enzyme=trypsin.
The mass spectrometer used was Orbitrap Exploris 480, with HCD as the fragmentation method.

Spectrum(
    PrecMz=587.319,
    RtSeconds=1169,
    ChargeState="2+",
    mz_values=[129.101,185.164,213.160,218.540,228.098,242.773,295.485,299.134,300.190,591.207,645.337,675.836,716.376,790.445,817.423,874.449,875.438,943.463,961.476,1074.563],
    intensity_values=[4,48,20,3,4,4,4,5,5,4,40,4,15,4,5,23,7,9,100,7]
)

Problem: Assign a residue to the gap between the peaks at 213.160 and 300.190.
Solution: Subtraction gives 87.030, which matches the residue mass of serine (S) (87.032).

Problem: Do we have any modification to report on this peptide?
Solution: None to report.

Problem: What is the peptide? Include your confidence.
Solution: VLSGTAPEMLR (firm)

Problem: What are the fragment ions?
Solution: [(961.476, "y9"), (185.164, "a2"), (645.337, "y5"), (874.449, "y8"), (213.160, "b2"), (716.376, "y6"), (943.463, "y9-H2O"), (1074.563, "y10"), (300.190, "b3"), (817.423, "y7")]

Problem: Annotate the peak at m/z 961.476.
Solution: m/z 961.476 corresponds to y9, i.e. the last 9 residues (SGTAPEMLR), charge 1+.